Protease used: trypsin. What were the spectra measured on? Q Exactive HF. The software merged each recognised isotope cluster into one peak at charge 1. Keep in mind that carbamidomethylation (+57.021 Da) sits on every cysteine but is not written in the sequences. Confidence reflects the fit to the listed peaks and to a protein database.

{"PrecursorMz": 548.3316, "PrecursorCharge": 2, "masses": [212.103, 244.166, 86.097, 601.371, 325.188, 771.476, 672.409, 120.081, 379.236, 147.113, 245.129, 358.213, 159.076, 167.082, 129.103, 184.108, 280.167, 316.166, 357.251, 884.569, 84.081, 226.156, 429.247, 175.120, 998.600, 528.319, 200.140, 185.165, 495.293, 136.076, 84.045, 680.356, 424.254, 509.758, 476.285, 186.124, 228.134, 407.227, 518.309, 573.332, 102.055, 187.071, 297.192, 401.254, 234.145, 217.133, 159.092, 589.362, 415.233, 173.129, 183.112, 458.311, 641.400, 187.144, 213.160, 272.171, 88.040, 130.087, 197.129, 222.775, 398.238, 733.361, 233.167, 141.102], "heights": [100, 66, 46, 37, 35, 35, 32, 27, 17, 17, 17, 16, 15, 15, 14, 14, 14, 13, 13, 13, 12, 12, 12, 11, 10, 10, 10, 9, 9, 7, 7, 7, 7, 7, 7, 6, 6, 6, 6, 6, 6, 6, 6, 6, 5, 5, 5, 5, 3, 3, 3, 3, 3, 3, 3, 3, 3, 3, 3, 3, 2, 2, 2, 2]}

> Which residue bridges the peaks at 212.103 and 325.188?
Gap of 113.085 observed, consistent with residue mass 113.084 for leucine or isoleucine (L/I).

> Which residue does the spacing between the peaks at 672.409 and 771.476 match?
Difference 99.067, in line with valine (V) (residue mass 99.068).

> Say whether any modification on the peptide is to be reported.
Modifications to report: none.

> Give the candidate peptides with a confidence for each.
{"PNIVAPFLPK": 0.99}

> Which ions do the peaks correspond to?
212.103 b2, 244.166 y2, 86.097 Imm-L/I, 601.371 y5, 325.188 b3, 771.476 y7, 672.409 y6, 120.081 Imm-F, 147.113 y1, 245.129 internal PF, 358.213 internal PFL, 129.103 y1-H2O, 184.108 a2, 316.166 internal APF, 357.251 y3, 884.569 y8, 84.081 Imm-K-NH3, 226.156 y2-H2O, 429.247 internal APFL, 998.600 y9, 200.140 internal NI-CO, 185.165 internal IV-CO, 495.293 b5, 424.254 b4, 228.134 internal NI, 407.227 b4-NH3, 297.192 a3, 217.133 internal PF-CO, 415.233 internal VAPF, 213.160 internal IV, 130.087 y1-NH3, 398.238 internal NIVA

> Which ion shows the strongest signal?
m/z 212.103 corresponds to b2, i.e. the first 2 residues (PN), charge 1+.

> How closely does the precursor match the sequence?
Error -0.2 ppm vs. calculated m/z 548.3317.